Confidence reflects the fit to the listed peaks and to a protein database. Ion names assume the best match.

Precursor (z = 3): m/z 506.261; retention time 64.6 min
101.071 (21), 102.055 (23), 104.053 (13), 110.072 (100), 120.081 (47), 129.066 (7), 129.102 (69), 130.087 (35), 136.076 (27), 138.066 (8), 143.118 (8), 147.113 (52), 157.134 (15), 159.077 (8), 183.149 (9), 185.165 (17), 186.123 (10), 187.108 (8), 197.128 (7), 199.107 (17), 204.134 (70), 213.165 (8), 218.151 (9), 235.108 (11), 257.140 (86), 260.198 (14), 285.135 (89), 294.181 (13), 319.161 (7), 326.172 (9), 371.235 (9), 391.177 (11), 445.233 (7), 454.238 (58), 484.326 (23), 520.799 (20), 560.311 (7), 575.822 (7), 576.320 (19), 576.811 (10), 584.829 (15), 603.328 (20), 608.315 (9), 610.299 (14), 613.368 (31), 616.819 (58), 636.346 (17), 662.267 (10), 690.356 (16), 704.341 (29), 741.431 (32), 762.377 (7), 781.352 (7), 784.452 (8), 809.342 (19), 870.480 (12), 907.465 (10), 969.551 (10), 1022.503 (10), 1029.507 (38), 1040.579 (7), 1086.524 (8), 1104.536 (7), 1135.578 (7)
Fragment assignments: 110.072: imm(H), 285.135: b2, 257.140: a2, 204.134: y2, 129.102: y1-H2O, 616.819: y11^2, 454.238: y8^2, 147.113: y1, 120.081: imm(F), 130.087: y1-NH3, 690.356: y12^2, 610.299: b5, 104.053: imm(M), 186.123: y2-H2O, 1022.503: y9, 907.465: y8, 326.172: int(PLD), 187.108: y2-NH3, 445.233: y8-H2O^2, 319.161: y3, 1135.578: y10
Peptide: HFPLDLRTSMDGK, probability 99%
PTMs: none
Theoretical neutral mass: 1515.7504 Da
Explained intensity: 56%
Bonds covered: 8 of 12
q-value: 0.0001
Measured neutral mass: 1515.761 Da
Likely interfering peptide: RLTLEQLQAVEARAPQAK/4 at m/z 506.29, with 218.151: y2, 484.326: b4, 613.368: b5, 741.431: b6, 870.480: y8, 969.551: y9, 1040.579: y10

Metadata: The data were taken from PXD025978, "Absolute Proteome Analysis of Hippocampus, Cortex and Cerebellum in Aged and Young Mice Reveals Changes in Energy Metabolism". The biological material was derived from Mus musculus. Sample details: strain: C57BL/10J; extract: SDS lysate, MED FASP LysC and trypsin digest. The enzyme used for digestion was trypsin. MS/MS on Q Exactive HF, fragmentation by HCD.